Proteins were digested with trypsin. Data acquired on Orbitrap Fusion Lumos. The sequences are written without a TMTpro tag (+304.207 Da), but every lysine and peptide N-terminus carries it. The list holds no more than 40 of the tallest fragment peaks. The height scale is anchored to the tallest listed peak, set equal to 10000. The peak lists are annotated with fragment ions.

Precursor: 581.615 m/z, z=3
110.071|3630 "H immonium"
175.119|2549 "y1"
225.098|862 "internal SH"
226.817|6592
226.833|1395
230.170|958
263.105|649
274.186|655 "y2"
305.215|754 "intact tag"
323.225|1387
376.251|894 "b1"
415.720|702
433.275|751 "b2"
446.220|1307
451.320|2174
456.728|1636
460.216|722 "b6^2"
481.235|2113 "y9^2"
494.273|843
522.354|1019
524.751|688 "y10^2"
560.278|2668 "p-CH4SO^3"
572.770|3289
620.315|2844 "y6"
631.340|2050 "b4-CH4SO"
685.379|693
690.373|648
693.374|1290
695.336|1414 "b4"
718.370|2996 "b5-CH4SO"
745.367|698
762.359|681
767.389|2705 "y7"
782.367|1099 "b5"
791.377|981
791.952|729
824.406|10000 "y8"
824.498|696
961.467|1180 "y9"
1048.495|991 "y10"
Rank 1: AGM[Oxidation]DSHGFGMASVR, 99%
Modified residues: oxidation on M3 | Calculated mass: 1741.8201 Da | Matched intensity: 59% | Backbone bonds with an ion: 9 of 13 | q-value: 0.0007 | Precursor neutral mass: 1741.823 Da | Order not fixed by the main ion series: M3-D4, G9-S12